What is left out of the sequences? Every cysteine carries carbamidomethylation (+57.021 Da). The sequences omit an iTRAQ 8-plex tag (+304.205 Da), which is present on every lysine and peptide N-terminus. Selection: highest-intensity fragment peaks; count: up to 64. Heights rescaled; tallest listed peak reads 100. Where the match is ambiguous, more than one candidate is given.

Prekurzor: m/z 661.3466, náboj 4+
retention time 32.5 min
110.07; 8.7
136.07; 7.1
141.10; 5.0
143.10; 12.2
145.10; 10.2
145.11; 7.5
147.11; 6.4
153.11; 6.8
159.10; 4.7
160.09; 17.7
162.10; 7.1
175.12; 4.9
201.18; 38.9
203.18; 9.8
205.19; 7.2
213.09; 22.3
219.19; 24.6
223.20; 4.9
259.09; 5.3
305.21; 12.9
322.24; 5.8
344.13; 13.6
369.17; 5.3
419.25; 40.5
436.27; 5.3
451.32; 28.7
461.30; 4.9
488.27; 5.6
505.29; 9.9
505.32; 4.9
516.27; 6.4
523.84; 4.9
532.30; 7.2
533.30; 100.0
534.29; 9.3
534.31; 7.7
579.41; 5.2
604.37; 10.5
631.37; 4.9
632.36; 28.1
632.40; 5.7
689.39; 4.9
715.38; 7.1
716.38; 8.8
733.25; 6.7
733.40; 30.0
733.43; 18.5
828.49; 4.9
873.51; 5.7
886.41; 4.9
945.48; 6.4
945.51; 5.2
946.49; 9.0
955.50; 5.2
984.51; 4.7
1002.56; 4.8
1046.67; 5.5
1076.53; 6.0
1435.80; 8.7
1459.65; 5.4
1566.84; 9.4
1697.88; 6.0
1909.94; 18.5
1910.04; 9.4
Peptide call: NNVTPDMMEEMYKK, 99%
Mods: only the fixed ones
Theoretical neutral mass: 2641.3682 Da
Matched intensity: 56%
Bond coverage: 9 of 13
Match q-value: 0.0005
Observed mass: 2641.357 Da
Peak labels: 136.07: imm Y; 213.09: internal PD; 259.09: internal EE; 305.21: tag ion; 344.13: internal PDM; 419.25: b1; 451.32: y1; 505.29: a2; 516.27: b2-NH3; 523.84: y3^2+; 533.30: b2; 604.37: a3; 632.36: b3; 716.38: b4-NH3; 733.25: internal PDMMEE; 733.40: b4; 945.48: b6; 946.49: y10-H2O^2+; 955.50: y10^2+; 1046.67: y3; 1076.53: b7; 1435.80: y6; 1566.84: y7; 1697.88: y8; 1909.94: y10

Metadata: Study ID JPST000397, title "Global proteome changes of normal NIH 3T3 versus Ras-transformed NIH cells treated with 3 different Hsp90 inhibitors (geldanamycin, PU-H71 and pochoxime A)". The sample was taken from Mus musculus. Recorded for this sample: material: cultured fibroblast cells; time: 24 h treatment; medium: DMEM with 10% fetal bovine serum; mixed in run: normal NIH-3T3 and Ras-transformed NIH-3T3 cells treated with vehicle (DMSO), geldanamycin, PU-H71 or pochoxime A. The proteins were cleaved with trypsin. For these measurements the instrument was TripleTOF 5600.